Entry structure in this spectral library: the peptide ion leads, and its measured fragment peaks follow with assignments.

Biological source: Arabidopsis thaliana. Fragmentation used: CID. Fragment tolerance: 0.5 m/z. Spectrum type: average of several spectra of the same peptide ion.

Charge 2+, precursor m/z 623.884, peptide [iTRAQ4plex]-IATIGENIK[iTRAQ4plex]
<989.57, 999> [y8]
<817.51, 698> [y6]
<1102.64, 667>
<918.53, 623> [y7]
<990.56, 497> [y8 isotope]
<956.57, 389> [b8]
<1103.63, 345>
<656.47, 327>
<729.48, 282> [b6]
<843.52, 222> [b7]
<957.55, 164> [b8 isotope]
Probability: 99%